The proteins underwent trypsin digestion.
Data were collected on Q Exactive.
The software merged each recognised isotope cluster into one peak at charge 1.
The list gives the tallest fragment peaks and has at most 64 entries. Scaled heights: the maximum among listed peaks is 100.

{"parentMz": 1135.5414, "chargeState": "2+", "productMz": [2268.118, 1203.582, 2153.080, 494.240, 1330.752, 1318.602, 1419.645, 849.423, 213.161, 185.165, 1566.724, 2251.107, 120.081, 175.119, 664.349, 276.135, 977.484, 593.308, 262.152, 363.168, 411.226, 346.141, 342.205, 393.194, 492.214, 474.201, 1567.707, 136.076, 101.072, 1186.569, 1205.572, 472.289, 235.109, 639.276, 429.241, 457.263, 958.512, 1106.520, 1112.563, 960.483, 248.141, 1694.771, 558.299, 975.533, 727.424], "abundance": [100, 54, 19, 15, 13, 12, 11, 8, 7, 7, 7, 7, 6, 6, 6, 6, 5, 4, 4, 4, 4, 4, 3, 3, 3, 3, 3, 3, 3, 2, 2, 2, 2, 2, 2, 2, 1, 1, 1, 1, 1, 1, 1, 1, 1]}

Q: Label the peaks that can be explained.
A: Q immonium 101.072, F immonium 120.081, y(1) 175.119, a(2) 185.165, b(2) 213.161, internal-SF 235.109, internal-FQ-CO 248.141, y(2) 262.152, internal-FQ 276.135, b(3) 342.205, internal-SFQ 363.168, y(3) 393.194, b(4)-H2O 411.226, b(4) 429.241, y(4) 494.240, b(5)-H2O 558.299, y(5) 593.308, y(6) 664.349, y(8) 849.423, y(9) 977.484, y(10) 1106.520, y(11)-NH3 1186.569, y(11) 1203.582, y(12) 1318.602, y(13) 1419.645, y(14) 1566.724, y(15) 1694.771

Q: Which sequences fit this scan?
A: IVESFQFTDPEQGQAVTMSR, probability 99%

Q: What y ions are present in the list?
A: y1, y2, y3, y4, y5, y6, y8, y9, y10, y11, y12, y13, y14 and y15.